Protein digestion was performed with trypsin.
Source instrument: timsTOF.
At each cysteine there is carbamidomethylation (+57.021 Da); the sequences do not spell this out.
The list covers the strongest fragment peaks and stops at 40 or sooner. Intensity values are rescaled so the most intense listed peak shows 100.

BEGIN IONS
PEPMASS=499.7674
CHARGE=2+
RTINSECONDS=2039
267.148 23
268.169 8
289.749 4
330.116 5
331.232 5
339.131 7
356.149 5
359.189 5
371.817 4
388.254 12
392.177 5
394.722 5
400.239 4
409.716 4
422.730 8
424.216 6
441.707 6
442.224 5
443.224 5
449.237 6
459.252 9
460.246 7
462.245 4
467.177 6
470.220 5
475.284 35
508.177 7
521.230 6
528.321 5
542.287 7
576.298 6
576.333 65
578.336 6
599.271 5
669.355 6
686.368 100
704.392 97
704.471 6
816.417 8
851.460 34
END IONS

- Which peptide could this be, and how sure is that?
  FFQTSGLAK (prob. 99%)

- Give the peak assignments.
  267.148 is a(2), 331.232 is y(3), 359.189 is int TSGL, 388.254 is y(4), 475.284 is y(5), 576.333 is y(6), 704.392 is y(7), 851.460 is y(8)

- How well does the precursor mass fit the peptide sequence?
  Theory gives m/z 499.7689; the error is then -3.0 ppm.

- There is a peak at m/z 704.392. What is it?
  For m/z 704.392, the assignment is y(7): the last 7 residues (QTSGLAK), charge 1+.

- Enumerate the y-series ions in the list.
  y3, y4, y5, y6, y7 and y8.